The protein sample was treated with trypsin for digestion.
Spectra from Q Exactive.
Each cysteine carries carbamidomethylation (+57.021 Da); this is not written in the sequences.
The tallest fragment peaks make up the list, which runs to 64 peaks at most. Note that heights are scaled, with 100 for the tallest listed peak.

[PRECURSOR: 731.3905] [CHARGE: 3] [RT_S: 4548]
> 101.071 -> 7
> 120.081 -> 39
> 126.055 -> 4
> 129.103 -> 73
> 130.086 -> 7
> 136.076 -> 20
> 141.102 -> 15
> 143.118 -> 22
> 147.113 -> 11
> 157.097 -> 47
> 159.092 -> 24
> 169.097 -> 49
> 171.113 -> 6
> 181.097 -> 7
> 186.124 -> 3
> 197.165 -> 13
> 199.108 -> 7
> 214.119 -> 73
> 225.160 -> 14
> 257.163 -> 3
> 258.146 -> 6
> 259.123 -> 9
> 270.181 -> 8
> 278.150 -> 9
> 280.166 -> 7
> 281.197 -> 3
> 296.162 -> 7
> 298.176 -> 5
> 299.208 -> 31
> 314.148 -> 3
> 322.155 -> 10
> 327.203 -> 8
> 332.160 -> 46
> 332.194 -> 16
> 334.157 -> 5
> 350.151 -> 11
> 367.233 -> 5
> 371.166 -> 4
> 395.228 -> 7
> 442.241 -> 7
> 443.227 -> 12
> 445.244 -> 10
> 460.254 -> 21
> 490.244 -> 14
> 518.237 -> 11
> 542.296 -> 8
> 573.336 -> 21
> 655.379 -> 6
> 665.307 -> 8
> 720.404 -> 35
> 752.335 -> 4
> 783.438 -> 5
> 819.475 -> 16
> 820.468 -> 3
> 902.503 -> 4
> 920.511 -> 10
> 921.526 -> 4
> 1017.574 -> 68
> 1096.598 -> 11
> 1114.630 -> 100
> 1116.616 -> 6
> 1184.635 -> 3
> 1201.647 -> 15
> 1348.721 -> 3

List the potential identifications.
GVGLPAYWFSPPTVFLQGQK
Chance of being right: 99%
Other contenders: none

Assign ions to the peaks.
- imm Q, 101.071
- imm F, 120.081
- a2, 129.103
- y1-17, 130.086
- imm Y, 136.076
- internal-PA-28, 141.102
- internal-GL-28, 143.118
- y1, 147.113
- b2, 157.097
- imm W, 159.092
- internal-PA, 169.097
- internal-GL, 171.113
- internal-PT-18, 181.097
- a3, 186.124
- internal-PT, 199.108
- b3, 214.119
- y2-18, 257.163
- y2-17, 258.146
- internal-VGL, 270.181
- internal-PPT-18, 278.150
- internal-PTV-18, 280.166
- internal-PPT, 296.162
- internal-PTV, 298.176
- a4, 299.208
- internal-QGQ, 314.148
- internal-YW-28, 322.155
- b4, 327.203
- internal-PAY, 332.160
- y3, 332.194
- internal-WF, 334.157
- internal-YW, 350.151
- internal-VGLP, 367.233
- internal-PPTV, 395.228
- y4-18, 442.241
- y4-17, 443.227
- internal-LPAY, 445.244
- y4, 460.254
- internal-PAYW, 518.237
- internal-PPTVF, 542.296
- y5, 573.336
- internal-PPTVFL, 655.379
- internal-PAYWF, 665.307
- y6, 720.404
- y7, 819.475
- y8-18, 902.503
- y8, 920.511
- y9, 1017.574
- y10, 1114.630
- y11-17, 1184.635
- y11, 1201.647
- y12, 1348.721

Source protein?
Oligopeptide ABC transporter substrate-bindingprotein (TPE_2092, S6A4N0, Treponema pedis), residues 328 to 347.

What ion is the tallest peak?
The signal at m/z 1114.630 is annotated y10: the last 10 residues (PPTVFLQGQK), charge 1+.

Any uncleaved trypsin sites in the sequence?
No, none.

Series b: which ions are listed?
b2, b3 and b4.